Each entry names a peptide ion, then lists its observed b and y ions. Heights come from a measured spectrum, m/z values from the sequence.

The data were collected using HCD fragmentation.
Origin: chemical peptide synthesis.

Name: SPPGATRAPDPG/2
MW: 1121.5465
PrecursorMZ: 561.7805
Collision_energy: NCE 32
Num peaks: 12
173.092 19 y2
185.092 24 b2
282.145 3 b3
339.166 1 b4
469.738 13 y10²⁺
518.265 30 y11²⁺
612.310 3 y6
713.358 3 y7
784.395 3 y8
841.416 18 y9
938.469 100 y10
950.469 9 b10

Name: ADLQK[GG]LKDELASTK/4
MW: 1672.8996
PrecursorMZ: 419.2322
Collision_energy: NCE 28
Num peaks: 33
147.113 31 y1
168.100 4 y3²⁺
187.071 22 b2
203.618 8 y4²⁺
248.160 27 y2
260.160 2 y5²⁺
300.155 16 b3
335.193 95 y3
385.872 1 b9³⁺
406.230 100 y4
416.238 3 y10³⁺
428.214 8 b4
446.243 7 y8²⁺
447.245 3 b11³⁺
458.924 2 y11³⁺
476.256 5 b12³⁺
496.619 7 y12³⁺
502.785 9 y9²⁺
513.783 9 b8²⁺
519.314 11 y5
534.961 1 y13³⁺
578.304 35 b9²⁺
623.854 19 y10²⁺
634.846 5 b10²⁺
648.356 4 y6
670.352 10 b5
687.883 14 y11²⁺
763.383 9 y7
783.436 6 b6
891.478 2 y8
1004.562 1 y9
1026.558 1 b8
1155.600 4 b9

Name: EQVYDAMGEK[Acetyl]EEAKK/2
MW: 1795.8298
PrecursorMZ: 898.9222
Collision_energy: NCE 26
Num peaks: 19
147.113 7 y1
258.108 76 b2
346.245 8 y3
357.177 45 b3
475.287 6 y4
581.792 9 y10²⁺
604.330 8 y5
639.306 6 y11²⁺
706.304 10 b6
720.837 35 y12²⁺
770.372 58 y13²⁺
774.436 27 y6
834.401 8 y14²⁺
960.500 87 y8
1091.540 56 y9
1162.577 64 y10
1277.604 76 y11
1440.667 100 y12
1539.736 32 y13

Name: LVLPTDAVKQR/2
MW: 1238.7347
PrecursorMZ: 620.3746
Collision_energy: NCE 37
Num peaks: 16
175.119 9 y1
213.160 64 b2
301.193 2 y5²⁺
303.178 4 y2
326.244 2 b3
358.706 3 y6²⁺
409.230 10 y7²⁺
431.272 9 y3
457.756 65 y8²⁺
514.298 9 y9²⁺
530.341 8 y4
601.378 34 y5
716.405 24 y6
817.453 29 y7
914.505 100 y8
1027.589 18 y9

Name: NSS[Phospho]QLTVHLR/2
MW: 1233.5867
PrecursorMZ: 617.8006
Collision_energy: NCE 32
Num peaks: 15
175.119 20 y1
202.082 15 b2
288.203 19 y2
313.193 2 y5²⁺
369.081 3 b3
369.735 6 y6²⁺
425.262 62 y3
433.764 8 y7²⁺
497.139 2 b4
524.330 34 y4
610.223 2 b5
625.378 100 y5
738.462 52 y6
866.521 70 y7
1033.519 5 y8

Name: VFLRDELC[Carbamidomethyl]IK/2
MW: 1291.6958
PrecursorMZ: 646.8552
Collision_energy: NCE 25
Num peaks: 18
147.113 97 y1
247.144 17 b2
260.197 79 y2
420.228 29 y3
437.245 10 b7²⁺
516.329 8 b4
517.260 38 b8²⁺
533.312 18 y4
597.321 13 y9²⁺
631.356 33 b5
662.354 18 y5
760.399 39 b6
777.381 7 y6
873.483 42 b7
933.482 7 y7
1033.514 98 b8
1046.566 8 y8
1146.598 100 b9

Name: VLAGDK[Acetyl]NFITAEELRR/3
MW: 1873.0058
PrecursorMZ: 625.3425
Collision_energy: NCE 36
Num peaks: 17
175.119 11 y1
213.160 17 b2
284.197 3 b3
437.741 5 y7²⁺
444.304 3 y3
494.283 6 y8²⁺
567.817 11 y9²⁺
573.347 3 y4
624.838 15 y10²⁺
709.891 49 y11²⁺
767.405 9 y12²⁺
773.426 2 y6
795.915 40 y13²⁺
831.434 100 y14²⁺
874.474 5 y7
887.976 14 y15²⁺
987.558 3 y8